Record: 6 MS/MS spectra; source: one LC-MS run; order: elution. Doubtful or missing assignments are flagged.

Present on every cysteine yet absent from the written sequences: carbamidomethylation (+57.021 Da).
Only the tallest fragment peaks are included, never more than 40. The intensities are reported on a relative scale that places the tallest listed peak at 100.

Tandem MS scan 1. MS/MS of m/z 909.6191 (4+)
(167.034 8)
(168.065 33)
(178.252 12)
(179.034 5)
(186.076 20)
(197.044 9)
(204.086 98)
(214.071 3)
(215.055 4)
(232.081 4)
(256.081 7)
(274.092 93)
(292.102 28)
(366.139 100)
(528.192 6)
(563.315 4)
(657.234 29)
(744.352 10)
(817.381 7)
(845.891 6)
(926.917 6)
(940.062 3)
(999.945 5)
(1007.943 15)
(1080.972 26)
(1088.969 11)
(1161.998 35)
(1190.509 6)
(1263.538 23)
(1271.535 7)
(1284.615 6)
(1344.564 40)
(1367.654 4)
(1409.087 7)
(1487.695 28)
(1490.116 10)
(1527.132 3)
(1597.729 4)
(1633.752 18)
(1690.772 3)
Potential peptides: no peptide assigned
Precursor neutral mass: 3634.447 Da

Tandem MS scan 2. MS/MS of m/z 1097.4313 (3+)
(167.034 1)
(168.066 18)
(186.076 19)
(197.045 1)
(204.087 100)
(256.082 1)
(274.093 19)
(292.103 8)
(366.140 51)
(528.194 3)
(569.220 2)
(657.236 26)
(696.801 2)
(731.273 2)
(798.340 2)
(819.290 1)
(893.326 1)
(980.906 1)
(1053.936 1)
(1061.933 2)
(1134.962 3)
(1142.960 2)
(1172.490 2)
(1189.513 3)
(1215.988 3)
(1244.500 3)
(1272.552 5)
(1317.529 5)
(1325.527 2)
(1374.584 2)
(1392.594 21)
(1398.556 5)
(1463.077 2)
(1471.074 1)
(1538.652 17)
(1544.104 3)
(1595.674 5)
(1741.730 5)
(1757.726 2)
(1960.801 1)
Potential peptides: unassigned
Precursor neutral mass: 3289.272 Da

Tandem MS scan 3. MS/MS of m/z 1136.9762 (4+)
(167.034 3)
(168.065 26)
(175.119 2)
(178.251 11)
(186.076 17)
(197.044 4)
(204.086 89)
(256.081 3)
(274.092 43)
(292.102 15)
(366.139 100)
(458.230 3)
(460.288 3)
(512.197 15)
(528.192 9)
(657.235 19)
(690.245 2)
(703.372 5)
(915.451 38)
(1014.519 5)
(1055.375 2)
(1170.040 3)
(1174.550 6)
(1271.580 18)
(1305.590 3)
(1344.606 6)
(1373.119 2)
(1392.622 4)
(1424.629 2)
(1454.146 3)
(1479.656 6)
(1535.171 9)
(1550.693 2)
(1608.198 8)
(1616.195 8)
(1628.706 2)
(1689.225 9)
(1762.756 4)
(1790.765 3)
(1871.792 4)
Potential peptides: {"GLTFQQNASSMCVPDQDTAIR with an N-glycan of about 2206 Da, composition not settled": "90%"}
Precursor neutral mass: 4543.876 Da
Explained peaks: {"oxonium HexNAc-2H2O": 168.065, "y1": 175.119, "oxonium HexNAc-H2O": 186.076, "oxonium HexNAc": 204.086, "oxonium NeuAc-H2O": 274.092, "oxonium NeuAc": 292.102, "oxonium HexHexNAc": 366.139, "y8(2+)": 458.230, "y4": 460.288, "oxonium HexHexNAcFuc": 512.197, "oxonium Hex2HexNAc": 528.192, "oxonium HexHexNAcNeuAc": 657.235, "y6": 703.372, "y8": 915.451, "y9": 1014.519, "Y0(2+)": 1170.040, "y10": 1174.550, "Y1(2+)": 1271.580, "y11": 1305.590, "Y1+Fuc(2+)": 1344.606, "Y2(2+)": 1373.119, "y12": 1392.622, "b13": 1424.629, "Y3(2+)": 1454.146, "y13": 1479.656, "Y4(2+)": 1535.171, "y14": 1550.693, "Y5(2+)": 1616.195}

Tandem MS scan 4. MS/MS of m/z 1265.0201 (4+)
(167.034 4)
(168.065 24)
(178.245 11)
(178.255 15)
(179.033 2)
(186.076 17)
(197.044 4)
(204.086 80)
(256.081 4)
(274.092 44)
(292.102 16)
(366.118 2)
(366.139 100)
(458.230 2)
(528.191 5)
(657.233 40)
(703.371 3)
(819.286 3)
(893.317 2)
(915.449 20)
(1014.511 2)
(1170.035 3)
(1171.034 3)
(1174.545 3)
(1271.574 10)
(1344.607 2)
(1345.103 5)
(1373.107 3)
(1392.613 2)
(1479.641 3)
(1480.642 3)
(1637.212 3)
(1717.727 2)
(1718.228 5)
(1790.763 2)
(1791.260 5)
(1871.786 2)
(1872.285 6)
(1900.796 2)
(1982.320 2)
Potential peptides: {"GLTFQQN(+2715.96)ASSMCVPDQDTAIR as its M+2 isotope": "90%"}
Modifications: an N-glycan of composition HexNAc5Hex6Fuc1NeuAc2 on N7; Backbone bonds with an ion: 6 of 20; Precursor neutral mass: 5056.051 Da (M+2 peak)
Explained peaks: {"oxonium HexNAc-2H2O": 168.065, "oxonium HexNAc-H2O": 186.076, "oxonium HexNAc": 204.086, "oxonium NeuAc-H2O": 274.092, "oxonium NeuAc": 292.102, "oxonium HexHexNAc": 366.139, "y8(2+)": 458.230, "oxonium Hex2HexNAc": 528.191, "oxonium HexHexNAcNeuAc": 657.233, "y6": 703.371, "y8": 915.449, "y9": 1014.511, "Y0(2+)": 1170.035, "y10": 1174.545, "Y1(2+)": 1271.574, "Y1+Fuc(2+)": 1344.607, "Y1+Fuc(2+) 13C": 1345.103, "Y2(2+)": 1373.107, "y12": 1392.613, "y13": 1479.641, "y13 13C": 1480.642}

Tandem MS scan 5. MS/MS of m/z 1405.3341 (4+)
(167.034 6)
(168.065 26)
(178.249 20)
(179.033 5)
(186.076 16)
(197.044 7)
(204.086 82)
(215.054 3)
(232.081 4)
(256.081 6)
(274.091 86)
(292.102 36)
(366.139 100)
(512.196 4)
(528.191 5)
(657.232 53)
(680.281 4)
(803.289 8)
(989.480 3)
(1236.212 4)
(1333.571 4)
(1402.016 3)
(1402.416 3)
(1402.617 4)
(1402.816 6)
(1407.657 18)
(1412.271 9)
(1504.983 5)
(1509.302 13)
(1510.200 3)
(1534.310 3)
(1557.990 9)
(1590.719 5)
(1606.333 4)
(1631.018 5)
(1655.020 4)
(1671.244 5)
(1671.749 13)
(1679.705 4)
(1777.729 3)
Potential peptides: no reliable match
Precursor neutral mass: 5617.307 Da

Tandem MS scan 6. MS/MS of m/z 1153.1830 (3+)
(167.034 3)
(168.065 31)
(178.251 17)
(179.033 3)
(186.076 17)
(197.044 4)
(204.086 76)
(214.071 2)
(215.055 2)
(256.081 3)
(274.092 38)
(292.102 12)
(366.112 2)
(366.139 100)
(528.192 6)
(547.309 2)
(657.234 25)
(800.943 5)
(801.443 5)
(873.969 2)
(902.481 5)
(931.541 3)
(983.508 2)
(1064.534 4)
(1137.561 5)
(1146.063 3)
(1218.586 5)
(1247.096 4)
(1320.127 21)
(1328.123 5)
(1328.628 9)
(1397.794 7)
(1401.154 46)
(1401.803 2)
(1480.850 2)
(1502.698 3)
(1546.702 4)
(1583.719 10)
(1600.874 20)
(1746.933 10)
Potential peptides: no reliable match
Precursor neutral mass: 3456.527 Da

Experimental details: Species of origin: Homo sapiens. Sample details: material: blood plasma IgG; clinical group: healthy control. Protein digestion was performed with trypsin. Spectra were acquired by HCD fragmentation; the instrument was Orbitrap Fusion Lumos.